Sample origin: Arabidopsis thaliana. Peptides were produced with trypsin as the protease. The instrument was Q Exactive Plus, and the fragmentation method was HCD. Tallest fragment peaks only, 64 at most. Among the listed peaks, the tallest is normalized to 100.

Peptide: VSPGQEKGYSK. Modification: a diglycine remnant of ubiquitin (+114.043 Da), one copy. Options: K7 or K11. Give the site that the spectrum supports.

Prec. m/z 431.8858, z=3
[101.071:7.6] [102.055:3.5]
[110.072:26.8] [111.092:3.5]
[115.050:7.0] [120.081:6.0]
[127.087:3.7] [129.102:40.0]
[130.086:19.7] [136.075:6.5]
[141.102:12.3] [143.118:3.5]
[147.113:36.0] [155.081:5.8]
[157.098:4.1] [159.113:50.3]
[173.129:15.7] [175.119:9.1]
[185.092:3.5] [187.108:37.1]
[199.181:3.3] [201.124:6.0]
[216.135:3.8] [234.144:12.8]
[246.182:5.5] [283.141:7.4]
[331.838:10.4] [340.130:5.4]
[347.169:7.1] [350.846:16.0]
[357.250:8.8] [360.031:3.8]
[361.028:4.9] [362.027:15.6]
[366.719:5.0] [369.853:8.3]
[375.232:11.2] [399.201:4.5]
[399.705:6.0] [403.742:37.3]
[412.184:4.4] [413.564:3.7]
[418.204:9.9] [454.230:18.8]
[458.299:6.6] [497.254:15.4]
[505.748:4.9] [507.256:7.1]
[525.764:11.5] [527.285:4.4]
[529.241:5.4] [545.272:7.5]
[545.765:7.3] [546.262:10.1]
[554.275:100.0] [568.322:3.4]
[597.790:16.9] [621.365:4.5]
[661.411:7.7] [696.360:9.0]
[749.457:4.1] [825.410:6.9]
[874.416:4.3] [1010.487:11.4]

It is K7, and not K11, that fits y1 at 147.113, y2 at 234.144 and y4 at 454.230. K7 is the modified position, so the peptide reads VSPGQEK[GG]GYSK.

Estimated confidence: 99%
Annotated peaks:
101.071 → immonium Q
102.055 → immonium E
127.087 → internal PG-CO
129.102 → y1-H2O
130.086 → y1-NH3
136.075 → immonium Y
147.113 → y1
155.081 → internal PG
157.098 → internal SP-CO
159.113 → a2
185.092 → internal SP
187.108 → b2
216.135 → y2-H2O
234.144 → y2
283.141 → internal PGQ
369.853 → y9^3+
412.184 → internal PGQE
454.230 → y4
505.748 → y8^2+
545.272 → y9-H2O^2+
545.765 → y9-NH3^2+
554.275 → y9^2+
597.790 → y10^2+
696.360 → y5
825.410 → y6
1010.487 → y8